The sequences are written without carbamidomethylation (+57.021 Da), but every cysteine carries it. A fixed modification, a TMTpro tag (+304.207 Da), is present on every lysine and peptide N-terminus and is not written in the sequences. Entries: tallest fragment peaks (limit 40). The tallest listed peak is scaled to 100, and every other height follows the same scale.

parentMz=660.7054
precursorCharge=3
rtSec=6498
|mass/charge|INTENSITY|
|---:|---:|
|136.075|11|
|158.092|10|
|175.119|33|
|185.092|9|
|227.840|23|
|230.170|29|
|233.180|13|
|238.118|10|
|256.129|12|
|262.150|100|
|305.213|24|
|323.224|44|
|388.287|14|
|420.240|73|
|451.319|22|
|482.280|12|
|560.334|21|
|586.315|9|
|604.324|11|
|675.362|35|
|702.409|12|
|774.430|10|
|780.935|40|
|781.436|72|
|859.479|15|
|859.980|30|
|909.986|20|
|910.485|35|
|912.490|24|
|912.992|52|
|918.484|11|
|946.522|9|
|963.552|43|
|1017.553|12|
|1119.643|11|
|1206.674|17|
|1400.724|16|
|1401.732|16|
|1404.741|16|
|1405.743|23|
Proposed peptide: DPSAVSGVPGKDSR (confident, 99%)
Mods: only the fixed ones; Chemical formula: C72[13C]14H144N20[15N]4O28; Theoretical neutral mass: 1979.0933 Da; Precursor mass error: +0.5 ppm; Share of listed intensity explained: 61%; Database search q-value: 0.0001; Protein: Rap guanine nucleotide exchange factor 1 (RAPGEF1, Q13905); Position in protein: 630-643; Organism: Homo sapiens; Precursor neutral mass: 1979.094 Da; Order taken from the database: P2-S3, P9-D12
Fragment matches: y1-NH3 (158.092); y1 (175.119); internal PS (185.092); internal PSA-H2O (238.118); internal PSA (256.129); y2 (262.150); intact tag (305.213); b1 (420.240); y6^2 (482.280); b3-H2O (586.315); b3 (604.324); b4 (675.362); internal PGKD (702.409); b5 (774.430); y13^2 (780.935); y13^2+i (781.436); b12^2 (859.980); b7 (918.484); y6-NH3 (946.522); y6 (963.552); b8 (1017.553); y8 (1119.643); y9 (1206.674)

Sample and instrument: Sample species: Homo sapiens. Experimental condition: method: TMTpro 18-plex, Orbitrap HCD MS2. Protease for the digest: trypsin. The fragments were produced by HCD.